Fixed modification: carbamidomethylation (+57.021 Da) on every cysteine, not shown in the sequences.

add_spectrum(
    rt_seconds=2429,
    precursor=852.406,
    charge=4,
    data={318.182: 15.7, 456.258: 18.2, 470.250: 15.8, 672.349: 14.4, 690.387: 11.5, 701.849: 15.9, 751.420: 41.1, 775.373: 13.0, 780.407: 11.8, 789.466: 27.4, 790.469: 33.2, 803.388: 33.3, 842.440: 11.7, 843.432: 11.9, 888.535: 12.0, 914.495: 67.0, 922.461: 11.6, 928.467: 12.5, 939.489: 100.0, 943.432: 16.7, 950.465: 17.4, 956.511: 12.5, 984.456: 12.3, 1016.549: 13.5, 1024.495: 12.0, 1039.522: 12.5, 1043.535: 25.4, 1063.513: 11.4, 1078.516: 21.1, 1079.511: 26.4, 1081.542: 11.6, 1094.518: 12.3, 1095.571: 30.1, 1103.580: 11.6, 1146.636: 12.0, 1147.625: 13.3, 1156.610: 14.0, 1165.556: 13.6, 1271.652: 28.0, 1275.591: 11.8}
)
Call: FRAPEAMFQPSFLGMESAGIHETTYNSIM[Oxidation]K, probability 20% / FRAPEAMFQPSFLGM[Oxidation]ESAGIHETTYNSIMK, probability 20%
Neutral mass: 3405.595 Da
Labelled peaks for the first candidate: b_6 at 672.35; y_14-18^2 at 775.37; b_7 at 803.39; a_8 at 922.46; b_8 at 950.47; b_9 at 1078.52; b_9 isotope at 1079.51

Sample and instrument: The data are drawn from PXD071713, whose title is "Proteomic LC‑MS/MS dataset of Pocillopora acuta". In terms of species, the sample is from Pocillopora acuta. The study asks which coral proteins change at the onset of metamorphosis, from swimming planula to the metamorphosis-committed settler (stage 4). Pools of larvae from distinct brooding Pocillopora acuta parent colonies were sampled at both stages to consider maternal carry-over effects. Sample details: material: whole larvae (pool of 10); time: stage 4 settler. Enzyme: trypsin. For these measurements the instrument was Q Exactive HF and fragmentation was done by HCD.